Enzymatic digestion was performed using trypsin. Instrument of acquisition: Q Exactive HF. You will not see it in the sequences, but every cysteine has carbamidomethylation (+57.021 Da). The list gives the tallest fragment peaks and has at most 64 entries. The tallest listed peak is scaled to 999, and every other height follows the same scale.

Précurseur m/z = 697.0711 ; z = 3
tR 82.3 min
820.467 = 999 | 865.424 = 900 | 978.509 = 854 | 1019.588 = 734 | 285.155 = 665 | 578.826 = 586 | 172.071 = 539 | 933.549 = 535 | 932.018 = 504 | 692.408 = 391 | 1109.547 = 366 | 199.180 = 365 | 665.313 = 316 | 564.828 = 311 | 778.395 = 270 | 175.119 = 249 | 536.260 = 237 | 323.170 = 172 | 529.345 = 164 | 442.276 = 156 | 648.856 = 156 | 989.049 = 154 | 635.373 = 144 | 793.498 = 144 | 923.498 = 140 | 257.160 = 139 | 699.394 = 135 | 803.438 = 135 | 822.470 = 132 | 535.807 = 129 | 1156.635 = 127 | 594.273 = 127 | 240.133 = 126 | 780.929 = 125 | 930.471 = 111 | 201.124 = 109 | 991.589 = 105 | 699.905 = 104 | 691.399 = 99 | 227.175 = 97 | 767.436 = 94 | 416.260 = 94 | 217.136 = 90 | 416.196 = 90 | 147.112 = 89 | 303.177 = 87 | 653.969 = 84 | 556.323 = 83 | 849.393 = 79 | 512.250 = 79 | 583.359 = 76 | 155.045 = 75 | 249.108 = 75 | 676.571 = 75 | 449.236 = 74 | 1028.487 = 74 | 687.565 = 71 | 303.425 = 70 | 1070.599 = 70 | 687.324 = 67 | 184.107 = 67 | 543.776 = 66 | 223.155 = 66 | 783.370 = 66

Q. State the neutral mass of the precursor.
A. 2088.191 Da, from (m/z − 1.00728) × 3.

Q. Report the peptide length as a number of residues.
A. Peptide length = 17 residues.

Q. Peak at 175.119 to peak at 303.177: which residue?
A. The residue mass of glutamine (Q) is 128.059, which matches the gap of 128.058.

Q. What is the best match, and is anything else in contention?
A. LIAERPLPEHIQYLIQR
P(correct): 99%

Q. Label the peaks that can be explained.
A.
175.119 → y1
303.177 → y2
416.260 → y3
529.345 → y4
692.408 → y5
820.467 → y6
933.549 → y7
1070.599 → y8
535.807 → y8++
648.856 → y10++
932.018 → y15++
227.175 → b2
583.359 → b5
793.498 → b7
1019.588 → b9
578.826 → b10++
635.373 → b11++
699.394 → b12++
780.929 → b13++
803.438 → y6-NH3
923.498 → y15-NH3++
199.180 → a2
991.589 → a9

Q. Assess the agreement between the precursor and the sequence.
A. Expected m/z 697.0687; deviation +3.4 ppm.

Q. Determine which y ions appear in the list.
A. y1, y2, y3, y4, y5, y6, y7, y8, y10 and y15.

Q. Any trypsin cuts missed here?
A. No missed sites.